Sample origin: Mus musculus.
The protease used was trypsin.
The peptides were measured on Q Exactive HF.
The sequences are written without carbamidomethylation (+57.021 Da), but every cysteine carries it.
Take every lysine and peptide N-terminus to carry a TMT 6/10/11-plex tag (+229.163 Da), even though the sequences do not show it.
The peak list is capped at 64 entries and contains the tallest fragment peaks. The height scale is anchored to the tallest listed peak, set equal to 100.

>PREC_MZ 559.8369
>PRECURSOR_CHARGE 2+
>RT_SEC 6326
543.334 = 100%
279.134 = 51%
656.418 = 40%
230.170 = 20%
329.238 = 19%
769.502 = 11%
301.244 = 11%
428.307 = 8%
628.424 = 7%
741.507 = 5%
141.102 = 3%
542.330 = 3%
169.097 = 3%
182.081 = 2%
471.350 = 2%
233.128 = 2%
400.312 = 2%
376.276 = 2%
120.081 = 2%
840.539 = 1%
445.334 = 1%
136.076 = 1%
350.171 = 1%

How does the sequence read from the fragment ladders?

Precursor neutral mass is 1117.659 Da (m/z 559.8369, charge state 2+).

y series, C-terminal residue first, counted from water plus a proton (19.018):
y1 182.081: +163.063 = Y
y2 279.134: +97.053 = P
y3 350.171: +71.037 = A
MH+ exceeds the last y ion by 768.50, corresponding to a gap that this step does not resolve

In the b series, reading runs from the N-terminus and begins at a proton (1.007):
b1 329.238: +328.231 = V with the terminal +229.16
b2 428.307: +99.069 = V
b3 543.334: +115.027 = D
b4 656.418: +113.084 = L/I
b5 769.502: +113.084 = L/I
b6 840.539: +71.037 = A
Step from the last b ion to MH+ less water: 260.12 = a mass that would fit L/I + M(+15.99), or P + Y

Peptide matched to the spectrum: VVDLLAPY, computed mass 1117.659 Da. Note that the steps do not separate L from I.

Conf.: secure
Assigned peaks: 136.076 is Imm-Y, 141.102 is internal AP-CO, 169.097 is internal AP, 182.081 is y1, 230.170 is cleaved tag, 279.134 is y2, 301.244 is a1, 329.238 is b1, 350.171 is y3, 400.312 is a2, 428.307 is b2, 543.334 is b3, 628.424 is a4, 656.418 is b4, 741.507 is a5, 769.502 is b5, 840.539 is b6